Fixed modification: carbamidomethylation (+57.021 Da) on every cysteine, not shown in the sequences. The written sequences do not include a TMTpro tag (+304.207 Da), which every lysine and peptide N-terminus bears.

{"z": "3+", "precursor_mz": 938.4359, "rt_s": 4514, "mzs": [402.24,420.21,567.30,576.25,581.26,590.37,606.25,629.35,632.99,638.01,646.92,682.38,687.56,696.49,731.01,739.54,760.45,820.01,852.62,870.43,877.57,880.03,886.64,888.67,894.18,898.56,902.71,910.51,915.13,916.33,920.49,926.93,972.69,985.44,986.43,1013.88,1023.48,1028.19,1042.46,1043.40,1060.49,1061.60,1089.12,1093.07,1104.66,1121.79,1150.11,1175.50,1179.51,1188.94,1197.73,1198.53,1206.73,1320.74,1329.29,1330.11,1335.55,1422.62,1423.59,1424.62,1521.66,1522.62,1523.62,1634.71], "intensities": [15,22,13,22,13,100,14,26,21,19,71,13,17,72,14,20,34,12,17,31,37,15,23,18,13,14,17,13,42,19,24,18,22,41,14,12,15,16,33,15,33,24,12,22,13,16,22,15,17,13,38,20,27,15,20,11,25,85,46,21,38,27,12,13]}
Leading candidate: N(deam)GETYN(deam)GHLVSCDNWMNINLR
Confidence: high, 98%
PTMs: deamidation on N1 and deamidation on N6
Formula: C113[13C]7H182N32[15N]2O40S2
Theoretical neutral mass: 2812.2870 Da
Backbone bonds with an ion: 15 of 20
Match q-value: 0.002
Species: Homo sapiens
Precursor neutral mass: 2812.286 Da
Peaks accounted for: 402.24 y3 | 629.35 y5 | 760.45 y6 | 1060.49 y8 | 1175.50 y9 | 1335.55 y10 | 1422.62 y11 | 1521.66 y12 | 1634.71 y13 | 886.64 y14^2 | 915.13 y15^2 | 972.69 y16^2 | 1104.66 y18^2 | 1197.73 y20^2 | 420.21 b1 | 606.25 b3 | 870.43 b5 | 985.44 b6 | 1042.46 b7 | 1179.51 b8 | 590.37 b8^2 | 646.92 b9^2 | 696.49 b10^2 | 820.01 b12^2 | 877.57 b13^2 | 1093.07 b16^2 | 1150.11 b17^2 | 1206.73 b18^2 | 687.56 b10-18^2 | 986.43 b6+i | 1043.40 b7+i | 1061.60 y8+i | 1423.59 y11+i | 1522.62 y12+i

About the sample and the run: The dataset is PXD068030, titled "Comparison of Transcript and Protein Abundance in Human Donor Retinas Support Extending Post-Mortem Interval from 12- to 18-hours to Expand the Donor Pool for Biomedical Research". Taxonomy: Homo sapiens. The study tested whether extending the post-mortem interval from 12 to 18 hours changes transcript and protein abundance in human donor retinas. Paired eyes from 7 donors were used: the right eye retina was preserved at 12 hours and the left eye at 18 hours. Proteins were measured by TMTpro 16-plex quantitative proteomics, with all samples in one multiplex split into high-pH fractions. Recorded for this sample: material: retina (macular punch inferior to fovea); mixed in multiplex: post-mortem interval 12 h and 18 h, 7 donors; fraction: high pH fraction 22% acetonitrile. The proteins had been digested by trypsin. Fragmentation was carried out by CID, with Orbitrap Eclipse as the instrument. Fragment tolerance: 0.5 m/z.